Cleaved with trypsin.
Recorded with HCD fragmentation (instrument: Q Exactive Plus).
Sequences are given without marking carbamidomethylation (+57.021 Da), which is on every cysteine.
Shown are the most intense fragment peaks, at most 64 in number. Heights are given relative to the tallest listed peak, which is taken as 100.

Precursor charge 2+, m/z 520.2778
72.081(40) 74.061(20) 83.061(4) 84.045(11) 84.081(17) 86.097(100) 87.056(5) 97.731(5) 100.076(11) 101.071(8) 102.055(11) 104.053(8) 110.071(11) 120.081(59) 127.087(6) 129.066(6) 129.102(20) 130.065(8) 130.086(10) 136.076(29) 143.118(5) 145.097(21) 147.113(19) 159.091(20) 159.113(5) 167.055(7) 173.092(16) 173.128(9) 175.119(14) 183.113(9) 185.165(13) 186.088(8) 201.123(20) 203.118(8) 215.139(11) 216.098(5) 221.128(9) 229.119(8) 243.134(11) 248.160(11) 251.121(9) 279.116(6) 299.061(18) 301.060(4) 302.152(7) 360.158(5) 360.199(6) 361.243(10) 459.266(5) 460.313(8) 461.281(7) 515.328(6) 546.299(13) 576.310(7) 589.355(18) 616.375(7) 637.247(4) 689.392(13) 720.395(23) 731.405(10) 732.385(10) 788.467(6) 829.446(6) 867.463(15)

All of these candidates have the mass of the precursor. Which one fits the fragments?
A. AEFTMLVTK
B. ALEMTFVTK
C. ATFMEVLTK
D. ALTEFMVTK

ATFMEVLTK, candidate C. Match counts for b and y ions: 3 for A, 2 for B, 8 for C and 2 for D.

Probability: 0.99
Explained peaks: 147.11 = y(1)+; 248.16 = y(2)+; 361.24 = y(3)+; 460.31 = y(4)+; 589.36 = y(5)+; 720.40 = y(6)+; 867.46 = y(7)+; 173.09 = b(2)+; 129.10 = y(1)-H2O+; 130.09 = y(1)-NH3+; 302.15 = b(3)-H2O+; 145.10 = a(2)+; 201.12 = int. EV-CO; 215.14 = int. LT; 229.12 = int. EV; 251.12 = int. FM-CO; 279.12 = int. FM; 360.16 = int. MEV; 72.08 = immonium V; 74.06 = immonium T; 84.05 = immonium E-H2O; 84.08 = immonium K-NH3; 86.10 = immonium L/I; 102.06 = immonium E; 104.05 = immonium M; 120.08 = immonium F